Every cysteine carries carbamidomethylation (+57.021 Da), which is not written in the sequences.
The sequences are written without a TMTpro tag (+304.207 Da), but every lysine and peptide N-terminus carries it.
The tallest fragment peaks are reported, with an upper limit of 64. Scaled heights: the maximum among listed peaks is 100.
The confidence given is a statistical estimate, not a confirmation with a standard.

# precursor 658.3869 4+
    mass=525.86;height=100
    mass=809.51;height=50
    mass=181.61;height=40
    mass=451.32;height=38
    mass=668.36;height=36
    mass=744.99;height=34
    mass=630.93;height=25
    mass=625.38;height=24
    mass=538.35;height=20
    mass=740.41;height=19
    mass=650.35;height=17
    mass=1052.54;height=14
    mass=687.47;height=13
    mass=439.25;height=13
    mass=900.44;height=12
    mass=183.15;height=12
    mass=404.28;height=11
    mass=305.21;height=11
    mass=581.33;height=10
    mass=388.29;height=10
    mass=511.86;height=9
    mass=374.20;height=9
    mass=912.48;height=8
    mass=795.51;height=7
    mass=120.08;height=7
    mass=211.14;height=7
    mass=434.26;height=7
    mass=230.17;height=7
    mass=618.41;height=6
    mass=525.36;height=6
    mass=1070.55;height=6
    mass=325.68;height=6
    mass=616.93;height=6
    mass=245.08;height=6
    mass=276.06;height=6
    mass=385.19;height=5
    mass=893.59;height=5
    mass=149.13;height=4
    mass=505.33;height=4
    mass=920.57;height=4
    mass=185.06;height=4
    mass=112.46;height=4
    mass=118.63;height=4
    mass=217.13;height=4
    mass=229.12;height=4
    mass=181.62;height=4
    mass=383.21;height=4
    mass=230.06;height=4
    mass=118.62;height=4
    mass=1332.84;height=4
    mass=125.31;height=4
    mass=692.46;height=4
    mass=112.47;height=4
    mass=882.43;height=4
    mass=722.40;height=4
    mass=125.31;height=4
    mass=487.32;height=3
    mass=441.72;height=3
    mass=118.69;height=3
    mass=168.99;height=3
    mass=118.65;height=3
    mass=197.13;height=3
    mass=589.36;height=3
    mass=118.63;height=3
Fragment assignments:
- y1 +K, 451.32
- y2 +S, 538.35
- y3 +S, 625.38
- y4 +D, 740.41
- y5 +C, 900.44
- b1 +V, 404.28
- b2 +T, 505.33
- b3 +L, 618.41
- b4++ +K, 525.86
- b6++ +PI, 630.93
- b7++ +L, 687.47
- b8++ +D, 744.99
- b9++ +E, 809.51
- y4-H2O, 722.40
- y5-H2O, 882.43
- y5-H2O++, 441.72
- b2-H2O, 487.32
- int PI-CO, 183.15
- int PI, 211.14
- int LD, 229.12
- int DE, 245.08
- int CD, 276.06
- int PILD, 439.25
- tag ion, 305.21
Matches:
1) VTLKPILDEICDSSK | firm
PTMs: only the fixed ones
Chemical formula: C98[13C]21H203N21[15N]6O35S
Theoretical neutral mass: 2629.5182 Da
Mass error: +0.1 ppm
Share of listed intensity explained: 59%
Bonds covered: 13 of 14
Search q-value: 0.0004
From protein: Ras GTPase-activating protein 2 (RASA2, Q15283)
Residues: 420-434
Species: Homo sapiens
Neutral mass: 2629.518 Da

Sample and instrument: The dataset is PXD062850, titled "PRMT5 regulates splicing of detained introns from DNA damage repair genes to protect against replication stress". The sample was obtained from Homo sapiens. The sample: material: Merkel cell carcinoma cells. Protease: trypsin. MS instrument: Orbitrap Eclipse | fragmentation: HCD.